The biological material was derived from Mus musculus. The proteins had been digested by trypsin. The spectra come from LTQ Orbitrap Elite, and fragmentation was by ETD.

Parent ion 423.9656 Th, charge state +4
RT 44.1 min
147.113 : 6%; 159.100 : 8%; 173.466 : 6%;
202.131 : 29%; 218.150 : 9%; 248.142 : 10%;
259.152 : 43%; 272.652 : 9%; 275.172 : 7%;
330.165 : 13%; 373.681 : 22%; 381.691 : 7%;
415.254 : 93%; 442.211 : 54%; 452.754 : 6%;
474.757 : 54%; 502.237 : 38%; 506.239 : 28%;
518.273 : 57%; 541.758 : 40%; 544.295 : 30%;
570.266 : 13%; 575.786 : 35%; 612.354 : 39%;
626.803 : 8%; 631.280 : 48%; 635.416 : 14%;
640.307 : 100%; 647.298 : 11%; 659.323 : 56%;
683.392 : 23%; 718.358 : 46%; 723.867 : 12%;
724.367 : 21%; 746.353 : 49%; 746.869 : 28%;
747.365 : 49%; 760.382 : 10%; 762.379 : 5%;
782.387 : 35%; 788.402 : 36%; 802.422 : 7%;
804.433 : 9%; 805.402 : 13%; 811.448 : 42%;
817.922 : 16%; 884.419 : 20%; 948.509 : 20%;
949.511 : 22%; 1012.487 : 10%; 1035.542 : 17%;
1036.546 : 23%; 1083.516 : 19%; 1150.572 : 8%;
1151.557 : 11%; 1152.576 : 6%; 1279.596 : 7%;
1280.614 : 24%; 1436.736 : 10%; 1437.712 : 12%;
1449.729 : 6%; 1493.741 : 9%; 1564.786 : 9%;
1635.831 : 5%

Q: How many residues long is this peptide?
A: 16 amino acid residues.

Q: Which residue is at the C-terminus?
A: The residue is lysine (K).

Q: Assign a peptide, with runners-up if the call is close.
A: VMLPPGAQHSDERGAK
Assignment confidence: 99%
Other candidates: none in contention

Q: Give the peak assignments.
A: {"y1": 147.113, "y2": 218.150, "y3": 275.172, "z2": 202.131, "z3": 259.152, "z4": 415.254, "z5": 544.295, "z5(2+)": 272.652, "z6": 659.323, "z6(2+)": 330.165, "z7": 746.353, "z7(2+)": 373.681, "z8(2+)": 442.211, "z9(2+)": 506.239, "z10(2+)": 541.758, "z11(2+)": 570.266, "z14(2+)": 723.867, "c2": 248.142, "c6": 612.354, "c7": 683.392, "c8": 811.448, "c9": 948.509, "c9(2+)": 474.757, "c10": 1035.542, "c10(2+)": 518.273, "c11": 1150.572, "c11(2+)": 575.786, "c12(2+)": 640.307, "c13(2+)": 718.358, "c14(2+)": 746.869, "c15(2+)": 782.387, "z7+H": 747.365, "z8+H": 884.419, "z10+H": 1083.516, "z14(2+) M+1": 724.367, "c9 M+1": 949.511}